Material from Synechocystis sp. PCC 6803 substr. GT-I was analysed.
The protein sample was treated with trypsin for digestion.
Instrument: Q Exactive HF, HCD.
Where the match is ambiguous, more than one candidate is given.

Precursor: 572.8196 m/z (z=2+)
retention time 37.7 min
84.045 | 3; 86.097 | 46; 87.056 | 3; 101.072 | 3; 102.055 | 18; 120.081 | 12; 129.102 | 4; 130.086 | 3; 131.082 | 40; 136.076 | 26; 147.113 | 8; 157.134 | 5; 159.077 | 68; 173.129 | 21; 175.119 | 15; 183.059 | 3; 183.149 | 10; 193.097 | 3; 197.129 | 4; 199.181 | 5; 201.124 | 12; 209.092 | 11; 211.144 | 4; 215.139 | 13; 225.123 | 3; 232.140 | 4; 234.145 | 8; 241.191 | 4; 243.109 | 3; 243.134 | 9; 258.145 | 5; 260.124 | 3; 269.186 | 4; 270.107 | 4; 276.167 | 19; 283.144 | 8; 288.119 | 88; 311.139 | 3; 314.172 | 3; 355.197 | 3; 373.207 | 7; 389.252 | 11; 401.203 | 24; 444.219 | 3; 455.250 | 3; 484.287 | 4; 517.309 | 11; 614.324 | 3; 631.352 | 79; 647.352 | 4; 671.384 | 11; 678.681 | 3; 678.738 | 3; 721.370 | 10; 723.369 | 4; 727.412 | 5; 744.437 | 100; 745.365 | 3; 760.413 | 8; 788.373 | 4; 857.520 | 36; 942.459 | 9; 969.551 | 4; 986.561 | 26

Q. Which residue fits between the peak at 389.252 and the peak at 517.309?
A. The observed gap, 128.057, agrees with the residue mass of glutamine (Q), 128.059.

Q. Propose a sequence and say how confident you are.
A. SAEIINQLTR
Estimated confidence: very strong

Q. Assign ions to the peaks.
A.
744.437	y6
288.119	b3
631.352	y5
159.077	b2
86.097	immonium L/I
131.082	a2
857.520	y7
986.561	y8
401.203	b4
276.167	y2
102.055	immonium E
175.119	y1
215.139	internal LT
517.309	y4
389.252	y3
243.134	internal EI
373.207	a4
727.412	y6-NH3
270.107	b3-H2O
197.129	internal LT-H2O
101.072	immonium Q
87.056	immonium N
84.045	immonium E-H2O
225.123	internal EI-H2O
614.324	y5-NH3
243.109	internal NQ
260.124	a3
314.172	internal AEI

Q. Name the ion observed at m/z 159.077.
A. m/z 159.077 is assigned as b2, that is, the first 2 residues (SA), charge 1+.

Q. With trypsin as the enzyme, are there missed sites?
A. No.